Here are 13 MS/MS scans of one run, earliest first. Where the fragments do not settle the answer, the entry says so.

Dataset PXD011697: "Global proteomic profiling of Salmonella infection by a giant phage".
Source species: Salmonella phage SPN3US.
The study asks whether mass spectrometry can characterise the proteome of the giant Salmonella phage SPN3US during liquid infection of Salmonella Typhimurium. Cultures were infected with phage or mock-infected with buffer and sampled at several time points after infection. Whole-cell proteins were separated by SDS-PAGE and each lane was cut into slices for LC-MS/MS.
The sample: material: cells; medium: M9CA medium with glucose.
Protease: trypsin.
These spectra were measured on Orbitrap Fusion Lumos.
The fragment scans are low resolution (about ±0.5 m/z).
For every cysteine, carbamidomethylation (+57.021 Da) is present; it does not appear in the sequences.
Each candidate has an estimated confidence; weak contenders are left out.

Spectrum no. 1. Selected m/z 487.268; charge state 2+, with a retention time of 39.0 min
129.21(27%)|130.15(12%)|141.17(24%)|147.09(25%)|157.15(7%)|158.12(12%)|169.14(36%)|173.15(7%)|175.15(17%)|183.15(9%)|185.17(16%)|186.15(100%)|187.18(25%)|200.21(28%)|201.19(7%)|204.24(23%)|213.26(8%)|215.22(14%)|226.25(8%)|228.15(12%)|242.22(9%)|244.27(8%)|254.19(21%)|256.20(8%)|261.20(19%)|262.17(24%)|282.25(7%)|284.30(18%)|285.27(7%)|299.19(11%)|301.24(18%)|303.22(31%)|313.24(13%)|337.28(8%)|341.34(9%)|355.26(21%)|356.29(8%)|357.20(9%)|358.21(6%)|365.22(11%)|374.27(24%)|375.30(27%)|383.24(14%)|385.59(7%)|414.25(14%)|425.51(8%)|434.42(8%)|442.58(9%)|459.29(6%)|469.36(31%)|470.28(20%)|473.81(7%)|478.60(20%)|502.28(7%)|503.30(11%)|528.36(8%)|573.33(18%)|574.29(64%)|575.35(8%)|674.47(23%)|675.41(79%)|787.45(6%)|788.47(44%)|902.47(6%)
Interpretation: ANLTAQIN[+0.9840]K (0.75); or ANLTAQ[+0.9840]INK (0.20)
Fragment ions, taking the likeliest candidate:
y1 +K	147.09
y2 +N[+0.9840]	262.17
y3 +I	375.30
y4 +Q	503.30
y5 +A	574.29
y6 +T	675.41
y7 +L	788.47
y8 +N	902.47
b2 +AN	186.15
b3 +L	299.19
y1-H2O	129.21
y2-H2O	244.27
y3-H2O	357.20
b2-NH3	169.14
b3-NH3	282.25
b4-NH3	383.24
a2	158.12
y5 isotope	575.35

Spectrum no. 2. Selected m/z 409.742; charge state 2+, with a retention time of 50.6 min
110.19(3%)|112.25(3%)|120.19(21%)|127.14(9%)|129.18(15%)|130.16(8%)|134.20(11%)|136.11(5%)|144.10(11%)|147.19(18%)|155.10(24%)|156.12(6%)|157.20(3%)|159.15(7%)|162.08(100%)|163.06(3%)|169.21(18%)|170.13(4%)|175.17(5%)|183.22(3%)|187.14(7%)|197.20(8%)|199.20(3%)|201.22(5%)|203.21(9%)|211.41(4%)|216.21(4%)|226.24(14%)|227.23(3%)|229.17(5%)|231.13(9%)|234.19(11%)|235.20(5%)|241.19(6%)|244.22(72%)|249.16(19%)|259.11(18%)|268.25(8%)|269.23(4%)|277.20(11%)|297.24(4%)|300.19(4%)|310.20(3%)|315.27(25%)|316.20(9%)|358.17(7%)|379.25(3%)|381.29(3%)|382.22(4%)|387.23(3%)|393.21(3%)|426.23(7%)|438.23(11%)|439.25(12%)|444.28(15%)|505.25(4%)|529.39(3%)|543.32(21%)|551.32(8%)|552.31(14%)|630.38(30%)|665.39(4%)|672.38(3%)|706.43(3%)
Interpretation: [+26.0157]-AGLIGFSK (0.35)
Fragment ions:
y1 +K	147.19
y2 +S	234.19
y4 +GF	438.23
y5 +I	551.32
b2 +[+26.0157]-AG	155.10
b3 +L	268.25
b7	672.38
y1-H2O	129.18
y2-H2O	216.21
a2	127.14
immonium F	120.19

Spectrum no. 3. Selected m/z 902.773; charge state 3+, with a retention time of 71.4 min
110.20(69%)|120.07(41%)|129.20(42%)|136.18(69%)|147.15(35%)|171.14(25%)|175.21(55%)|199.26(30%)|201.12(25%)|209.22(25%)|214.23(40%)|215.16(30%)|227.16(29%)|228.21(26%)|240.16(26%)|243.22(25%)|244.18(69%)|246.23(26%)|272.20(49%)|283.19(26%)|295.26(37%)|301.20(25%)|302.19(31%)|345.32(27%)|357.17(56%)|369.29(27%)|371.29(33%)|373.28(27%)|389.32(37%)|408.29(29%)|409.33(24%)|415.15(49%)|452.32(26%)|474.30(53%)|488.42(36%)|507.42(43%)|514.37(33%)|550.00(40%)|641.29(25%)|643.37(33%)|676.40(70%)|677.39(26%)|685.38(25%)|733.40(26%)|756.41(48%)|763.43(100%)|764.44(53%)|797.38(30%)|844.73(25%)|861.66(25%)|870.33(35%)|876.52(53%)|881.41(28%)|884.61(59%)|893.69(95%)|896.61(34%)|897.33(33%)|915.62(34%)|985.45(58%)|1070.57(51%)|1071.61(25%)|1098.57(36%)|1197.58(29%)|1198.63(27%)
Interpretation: no reliable match

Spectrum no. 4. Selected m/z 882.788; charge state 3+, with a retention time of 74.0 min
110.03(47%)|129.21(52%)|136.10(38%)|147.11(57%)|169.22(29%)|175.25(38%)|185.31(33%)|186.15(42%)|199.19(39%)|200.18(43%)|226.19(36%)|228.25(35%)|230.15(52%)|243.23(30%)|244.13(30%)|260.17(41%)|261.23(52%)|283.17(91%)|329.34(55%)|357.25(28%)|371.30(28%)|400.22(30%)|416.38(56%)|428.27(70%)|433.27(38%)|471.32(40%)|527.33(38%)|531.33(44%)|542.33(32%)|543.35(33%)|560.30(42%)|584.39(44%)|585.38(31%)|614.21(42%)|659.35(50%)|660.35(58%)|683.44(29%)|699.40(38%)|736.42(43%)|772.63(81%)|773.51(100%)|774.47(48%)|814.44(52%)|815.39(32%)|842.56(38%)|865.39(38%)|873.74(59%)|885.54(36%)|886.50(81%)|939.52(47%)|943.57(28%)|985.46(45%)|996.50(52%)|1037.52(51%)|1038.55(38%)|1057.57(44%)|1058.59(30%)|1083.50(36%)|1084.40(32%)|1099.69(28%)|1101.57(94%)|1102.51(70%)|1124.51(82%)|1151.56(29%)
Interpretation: RGSVAIDDEGTPGQYNVLIEN[+0.9840]GVLK as its M+1 isotope (0.90)
Fragment ions:
y1 +K	147.11
y2 +L	260.17
y4 +GV	416.38
y5 +N[+0.9840]	531.33
y6 +E	660.35
y7 +I	773.51
y8 +L	886.50
y10 +NV	1099.69
b4	400.22
b5 +A	471.32
b6 +I	584.39
b7 +D	699.40
b8 +D	814.44
b9 +E	943.57
b11 +GT	1101.57
y2-NH3	243.23
b14-H2O++	683.44
a2	186.15
a1 or y1-H2O	129.21
immonium Y	136.10
y7 isotope	774.47
b8 isotope	815.39
b11 isotope	1102.51

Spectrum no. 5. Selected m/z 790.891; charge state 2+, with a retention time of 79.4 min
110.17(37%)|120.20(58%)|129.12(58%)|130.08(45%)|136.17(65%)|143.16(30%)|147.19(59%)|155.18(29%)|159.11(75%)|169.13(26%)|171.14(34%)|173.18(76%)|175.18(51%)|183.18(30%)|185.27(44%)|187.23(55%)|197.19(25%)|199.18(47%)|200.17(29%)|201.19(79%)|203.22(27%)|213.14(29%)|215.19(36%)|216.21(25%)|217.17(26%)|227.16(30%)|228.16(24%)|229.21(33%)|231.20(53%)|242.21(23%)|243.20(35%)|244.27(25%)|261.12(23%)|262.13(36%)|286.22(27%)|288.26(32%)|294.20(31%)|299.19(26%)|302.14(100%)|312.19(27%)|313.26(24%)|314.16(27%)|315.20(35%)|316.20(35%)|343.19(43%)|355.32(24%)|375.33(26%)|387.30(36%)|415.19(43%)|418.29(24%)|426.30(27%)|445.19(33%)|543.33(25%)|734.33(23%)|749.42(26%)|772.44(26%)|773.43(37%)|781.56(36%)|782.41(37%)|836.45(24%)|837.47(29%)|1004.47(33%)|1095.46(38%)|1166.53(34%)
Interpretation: [+26.0157]-FGAIAGCMVTEGTIK (0.90)
Fragment ions:
y1 +K	147.19
y4 +GTI	418.29
y10	1095.46
y11 +A	1166.53
b2 +[+26.0157]-FG	231.20
b3 +A	302.14
b4 +I	415.19
b6 +AG	543.33
y1-H2O	129.12
y2-H2O	242.21
b2-H2O	213.14
a2	203.22
parent-H2O++	781.56
immonium F	120.20

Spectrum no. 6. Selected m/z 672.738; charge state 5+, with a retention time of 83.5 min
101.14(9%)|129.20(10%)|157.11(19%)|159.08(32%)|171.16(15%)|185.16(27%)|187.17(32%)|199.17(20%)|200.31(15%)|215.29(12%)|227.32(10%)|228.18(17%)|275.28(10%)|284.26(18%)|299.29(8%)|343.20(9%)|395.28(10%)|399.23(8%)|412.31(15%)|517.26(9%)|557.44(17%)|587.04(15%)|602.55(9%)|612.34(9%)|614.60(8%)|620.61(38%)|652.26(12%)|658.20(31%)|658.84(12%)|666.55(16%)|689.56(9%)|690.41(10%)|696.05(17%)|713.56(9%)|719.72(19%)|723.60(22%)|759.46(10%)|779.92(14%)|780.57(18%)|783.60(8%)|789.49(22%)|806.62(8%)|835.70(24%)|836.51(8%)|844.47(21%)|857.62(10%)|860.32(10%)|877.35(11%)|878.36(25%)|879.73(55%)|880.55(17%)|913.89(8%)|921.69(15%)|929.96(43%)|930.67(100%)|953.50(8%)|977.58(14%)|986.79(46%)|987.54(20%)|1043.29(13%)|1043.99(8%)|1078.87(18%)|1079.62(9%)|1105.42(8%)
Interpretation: DAN[+0.9840]DTGSTDVQVALLTAQINHLQGHFAEHKK (0.40); or DANDTGSTDVQVALLTAQ[+0.9840]INHLQGHFAEHKK (0.15); or DANDTGSTDVQVALLTAQIN[+0.9840]HLQGHFAEHKK (0.15); or DANDTGSTDVQ[+0.9840]VALLTAQINHLQGHFAEHKK (0.10)
Fragment ions, taking the likeliest candidate:
y2 +KK	275.28
y3 +H	412.31
y5 +AE	612.34
y6 +F	759.46
y8 +GH	953.50
y11++ +HLQ	666.55
y12++ +N	723.60
y13++ +I	779.92
y15++ +AQ	879.73
y16++ +T	929.96
y16+++	620.61
y17++ +L	986.79
y17+++	658.20
y18++ +L	1043.29
y18+++	696.05
y19++ +A	1078.87
y19+++	719.72
b2 +DA	187.17
b9	878.36
b11 +VQ	1105.42
y3-NH3	395.28
b9-H2O	860.32
a2	159.08

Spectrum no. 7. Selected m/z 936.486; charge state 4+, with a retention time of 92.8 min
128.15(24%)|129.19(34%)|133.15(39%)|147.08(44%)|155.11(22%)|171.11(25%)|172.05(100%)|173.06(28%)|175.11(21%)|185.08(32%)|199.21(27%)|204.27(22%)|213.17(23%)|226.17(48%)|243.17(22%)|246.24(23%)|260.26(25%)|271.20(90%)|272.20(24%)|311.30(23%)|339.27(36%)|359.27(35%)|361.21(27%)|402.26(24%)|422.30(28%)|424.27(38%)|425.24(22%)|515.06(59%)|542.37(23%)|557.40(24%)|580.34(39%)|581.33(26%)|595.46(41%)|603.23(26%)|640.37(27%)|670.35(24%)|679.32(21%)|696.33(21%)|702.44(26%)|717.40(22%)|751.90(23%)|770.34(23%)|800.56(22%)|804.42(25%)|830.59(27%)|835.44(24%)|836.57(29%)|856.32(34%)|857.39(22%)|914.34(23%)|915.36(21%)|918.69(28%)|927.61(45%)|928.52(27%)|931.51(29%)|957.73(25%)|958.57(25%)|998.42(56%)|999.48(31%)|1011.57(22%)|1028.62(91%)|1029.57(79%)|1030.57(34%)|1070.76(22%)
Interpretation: GNVVNLSLGFSHPVDHQLPAGITAECPTQTEIVLK as its M+1 isotope (0.75); or GNVVN[+0.9840]LSLGFSHPVDHQLPAGITAECPTQTEIVLK (0.05)
Fragment ions, taking the likeliest candidate:
y1 +K	147.08
y2 +L	260.26
y3 +V	359.27
y6 +TEI	702.44
y8 +TQ	931.51
y9 +P	1028.62
y9++	515.06
b2 +GN	172.05
b3 +V	271.20
b21++	1070.76
y1-H2O	129.19
y9-NH3	1011.57
b6-NH3	580.34
a3 or y2-NH3	243.17
y7 or y15++	830.59

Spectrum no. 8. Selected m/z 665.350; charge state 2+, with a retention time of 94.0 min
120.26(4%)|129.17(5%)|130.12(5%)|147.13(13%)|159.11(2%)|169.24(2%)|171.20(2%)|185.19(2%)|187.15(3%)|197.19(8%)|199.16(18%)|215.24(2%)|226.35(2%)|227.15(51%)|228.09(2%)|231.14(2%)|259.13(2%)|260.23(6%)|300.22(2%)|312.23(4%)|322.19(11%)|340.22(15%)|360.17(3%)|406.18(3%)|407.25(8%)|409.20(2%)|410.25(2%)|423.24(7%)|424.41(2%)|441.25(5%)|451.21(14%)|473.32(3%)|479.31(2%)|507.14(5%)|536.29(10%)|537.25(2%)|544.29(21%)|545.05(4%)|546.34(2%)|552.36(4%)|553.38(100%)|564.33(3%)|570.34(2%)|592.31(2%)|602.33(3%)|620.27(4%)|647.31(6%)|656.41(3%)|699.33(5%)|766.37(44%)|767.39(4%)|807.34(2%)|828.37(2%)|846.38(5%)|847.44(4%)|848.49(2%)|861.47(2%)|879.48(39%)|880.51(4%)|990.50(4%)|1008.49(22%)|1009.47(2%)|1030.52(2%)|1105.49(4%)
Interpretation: unassigned

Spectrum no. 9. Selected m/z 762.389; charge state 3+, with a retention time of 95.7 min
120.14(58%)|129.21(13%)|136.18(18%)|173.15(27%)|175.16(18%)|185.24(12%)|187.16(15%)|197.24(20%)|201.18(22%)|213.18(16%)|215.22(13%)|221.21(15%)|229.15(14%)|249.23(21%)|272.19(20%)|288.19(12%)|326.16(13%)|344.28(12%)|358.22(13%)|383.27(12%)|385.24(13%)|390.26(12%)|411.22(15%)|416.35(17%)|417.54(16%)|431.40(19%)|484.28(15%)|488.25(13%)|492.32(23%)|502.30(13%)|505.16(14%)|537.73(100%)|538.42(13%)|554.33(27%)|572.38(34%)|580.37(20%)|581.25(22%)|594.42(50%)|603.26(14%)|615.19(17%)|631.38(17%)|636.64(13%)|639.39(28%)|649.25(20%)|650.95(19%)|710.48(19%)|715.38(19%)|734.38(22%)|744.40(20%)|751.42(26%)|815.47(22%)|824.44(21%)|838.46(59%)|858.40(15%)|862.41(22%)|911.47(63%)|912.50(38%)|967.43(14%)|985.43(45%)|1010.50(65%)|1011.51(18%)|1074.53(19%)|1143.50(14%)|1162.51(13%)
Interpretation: [+26.0157]-LGMLHHFPDLLFSGYDIQR (0.75)
Fragment ions:
y1 +R	175.16
y3 +IQ	416.35
y6 +GYD	751.42
y7 +S	838.46
y8 +F	985.43
b2 +[+26.0157]-LG	197.24
b6	715.38
b6++	358.22
b7 +F	862.41
b9 +PD	1074.53
b9++	537.73
b10++ +L	594.42
b11++ +L	650.95
y6-NH3	734.38
y8-H2O	967.43
immonium F	120.14
immonium Y	136.18

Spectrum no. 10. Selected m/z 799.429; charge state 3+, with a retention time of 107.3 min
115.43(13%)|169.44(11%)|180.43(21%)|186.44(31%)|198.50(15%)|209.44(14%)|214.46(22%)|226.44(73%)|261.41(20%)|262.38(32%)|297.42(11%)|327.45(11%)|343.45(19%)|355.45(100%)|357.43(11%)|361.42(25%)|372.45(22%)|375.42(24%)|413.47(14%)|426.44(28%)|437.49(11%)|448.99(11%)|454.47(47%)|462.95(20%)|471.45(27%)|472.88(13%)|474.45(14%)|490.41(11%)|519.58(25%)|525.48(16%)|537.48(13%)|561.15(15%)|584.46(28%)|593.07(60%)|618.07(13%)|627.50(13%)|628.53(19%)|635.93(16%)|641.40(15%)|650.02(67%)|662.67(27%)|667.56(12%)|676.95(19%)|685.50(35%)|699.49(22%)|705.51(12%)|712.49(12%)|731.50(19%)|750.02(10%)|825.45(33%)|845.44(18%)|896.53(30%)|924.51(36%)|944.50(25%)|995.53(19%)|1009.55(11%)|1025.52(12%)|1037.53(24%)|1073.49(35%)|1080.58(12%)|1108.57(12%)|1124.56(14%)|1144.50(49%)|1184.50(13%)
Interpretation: no reliable match

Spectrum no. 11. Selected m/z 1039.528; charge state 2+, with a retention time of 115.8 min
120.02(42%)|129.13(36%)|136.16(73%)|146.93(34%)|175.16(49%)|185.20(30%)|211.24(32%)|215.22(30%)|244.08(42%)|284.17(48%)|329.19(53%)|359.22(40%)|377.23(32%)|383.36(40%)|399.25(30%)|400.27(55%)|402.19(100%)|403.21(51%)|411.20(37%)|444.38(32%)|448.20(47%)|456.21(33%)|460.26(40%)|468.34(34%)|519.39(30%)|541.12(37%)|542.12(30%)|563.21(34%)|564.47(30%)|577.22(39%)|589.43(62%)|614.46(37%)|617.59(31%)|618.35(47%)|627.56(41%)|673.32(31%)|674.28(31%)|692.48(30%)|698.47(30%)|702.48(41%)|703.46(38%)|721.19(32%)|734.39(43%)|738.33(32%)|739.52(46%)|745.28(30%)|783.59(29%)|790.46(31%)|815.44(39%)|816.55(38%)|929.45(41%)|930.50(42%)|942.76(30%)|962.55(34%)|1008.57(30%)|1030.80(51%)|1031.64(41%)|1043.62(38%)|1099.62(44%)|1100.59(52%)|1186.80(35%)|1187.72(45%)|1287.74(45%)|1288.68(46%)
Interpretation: VN[+0.9840]NFWETSGLNILETLAR (0.80); or VNN[+0.9840]FWETSGLNILETLAR (0.15)
Fragment ions, taking the likeliest candidate:
y1 +R	175.16
y3 +LA	359.22
y4 +T	460.26
y5 +E	589.43
y6 +L	702.48
y7 +I	815.44
y8 +N	929.45
y10 +GL	1099.62
y11 +S	1186.80
y12 +T	1287.74
b2 +VN[+0.9840]	215.22
b3 +N	329.19
parent-H2O++	1030.80
immonium F	120.02

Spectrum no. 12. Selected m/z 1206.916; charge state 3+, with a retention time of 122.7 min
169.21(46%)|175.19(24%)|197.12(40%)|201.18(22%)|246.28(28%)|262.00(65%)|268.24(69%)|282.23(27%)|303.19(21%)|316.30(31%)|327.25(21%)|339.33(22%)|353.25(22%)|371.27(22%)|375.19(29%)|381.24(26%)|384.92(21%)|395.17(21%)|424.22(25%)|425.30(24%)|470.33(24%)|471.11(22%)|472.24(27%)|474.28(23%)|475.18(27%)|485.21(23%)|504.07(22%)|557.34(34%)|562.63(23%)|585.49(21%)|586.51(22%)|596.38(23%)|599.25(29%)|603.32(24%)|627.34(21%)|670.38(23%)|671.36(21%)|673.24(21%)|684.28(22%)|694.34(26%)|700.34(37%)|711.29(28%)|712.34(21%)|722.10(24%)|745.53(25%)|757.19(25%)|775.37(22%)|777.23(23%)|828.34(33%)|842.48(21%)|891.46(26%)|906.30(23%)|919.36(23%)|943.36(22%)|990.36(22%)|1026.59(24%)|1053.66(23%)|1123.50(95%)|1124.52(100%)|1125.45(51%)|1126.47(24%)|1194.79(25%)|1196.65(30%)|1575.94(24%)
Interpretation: no peptide assigned

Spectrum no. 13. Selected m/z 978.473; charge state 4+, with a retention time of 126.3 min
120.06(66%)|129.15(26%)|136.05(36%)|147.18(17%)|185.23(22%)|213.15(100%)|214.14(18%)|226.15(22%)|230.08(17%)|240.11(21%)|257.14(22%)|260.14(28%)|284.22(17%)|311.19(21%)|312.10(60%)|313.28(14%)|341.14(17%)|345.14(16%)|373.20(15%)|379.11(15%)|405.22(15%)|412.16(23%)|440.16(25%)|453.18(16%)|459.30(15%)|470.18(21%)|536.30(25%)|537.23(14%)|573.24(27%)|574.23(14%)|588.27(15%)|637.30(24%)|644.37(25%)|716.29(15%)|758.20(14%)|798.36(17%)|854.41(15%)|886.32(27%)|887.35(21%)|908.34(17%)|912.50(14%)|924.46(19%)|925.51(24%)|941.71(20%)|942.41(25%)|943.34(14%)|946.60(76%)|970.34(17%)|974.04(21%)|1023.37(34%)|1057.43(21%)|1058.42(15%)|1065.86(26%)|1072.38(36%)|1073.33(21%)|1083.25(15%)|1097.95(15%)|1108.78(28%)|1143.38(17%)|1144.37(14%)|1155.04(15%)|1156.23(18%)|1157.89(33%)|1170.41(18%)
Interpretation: GAPDVFEQFN[+0.9840]AAVQKLEEIQECHLVSGDFDYLLK (0.40); or GAPDVFEQFNAAVQ[+0.9840]KLEEIQECHLVSGDFDYLLK (0.25); or GAPDVFEQ[+0.9840]FNAAVQKLEEIQECHLVSGDFDYLLK (0.20); or GAPDVFEQFNAAVQKLEEIQECHLVSGDFDYLLK as its M+1 isotope (0.05)
Fragment ions, taking the likeliest candidate:
y1 +K	147.18
y2 +L	260.14
y3 +L	373.20
y4 +Y	536.30
y6 +FD	798.36
y8 +GD	970.34
y9 +S	1057.43
y18++	1097.95
y19++ +L	1155.04
y26+++	1023.37
y29+++ +FEQ	1157.89
b3 +GAP	226.15
b4 +D	341.14
b5 +V	440.16
b7 +FE	716.29
a5	412.16
b2 or y1-H2O	129.15
y15++ or y23+++	912.50
immonium F	120.06
immonium Y	136.05
y9 isotope	1058.42